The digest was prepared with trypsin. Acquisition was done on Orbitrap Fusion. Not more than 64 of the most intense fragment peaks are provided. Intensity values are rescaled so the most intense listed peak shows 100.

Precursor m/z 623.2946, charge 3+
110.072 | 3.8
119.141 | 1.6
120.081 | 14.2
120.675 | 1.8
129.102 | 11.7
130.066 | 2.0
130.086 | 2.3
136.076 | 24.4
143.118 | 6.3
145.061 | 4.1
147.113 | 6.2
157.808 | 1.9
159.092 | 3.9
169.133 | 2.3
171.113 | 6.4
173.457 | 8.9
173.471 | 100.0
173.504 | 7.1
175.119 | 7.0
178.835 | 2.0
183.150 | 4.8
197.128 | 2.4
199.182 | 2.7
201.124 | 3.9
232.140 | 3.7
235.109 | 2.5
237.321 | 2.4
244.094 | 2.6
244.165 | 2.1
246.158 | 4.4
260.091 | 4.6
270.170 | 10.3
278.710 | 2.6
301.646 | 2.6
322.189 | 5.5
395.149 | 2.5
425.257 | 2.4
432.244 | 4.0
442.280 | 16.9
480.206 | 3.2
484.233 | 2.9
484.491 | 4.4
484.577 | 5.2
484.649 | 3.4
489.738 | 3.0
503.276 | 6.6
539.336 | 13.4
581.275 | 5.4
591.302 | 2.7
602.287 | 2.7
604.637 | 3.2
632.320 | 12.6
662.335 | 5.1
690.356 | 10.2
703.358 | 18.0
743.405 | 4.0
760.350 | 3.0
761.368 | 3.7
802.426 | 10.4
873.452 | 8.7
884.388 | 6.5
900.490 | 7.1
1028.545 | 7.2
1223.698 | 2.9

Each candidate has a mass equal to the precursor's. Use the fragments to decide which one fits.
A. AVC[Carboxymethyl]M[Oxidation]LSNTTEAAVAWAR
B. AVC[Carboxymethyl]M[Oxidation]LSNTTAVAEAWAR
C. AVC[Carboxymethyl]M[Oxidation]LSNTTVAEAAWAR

The answer is B. Matched b and y ions: 6 for A, 9 for B and 7 for C.

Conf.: firm, 99%
Peaks accounted for:
143.118  a(2)
159.092  immonium W
171.113  b(2)
175.119  y(1)
246.158  y(2)
432.244  y(3)
503.276  y(4)
632.320  y(5)
703.358  y(6)
802.426  y(7)
873.452  y(8)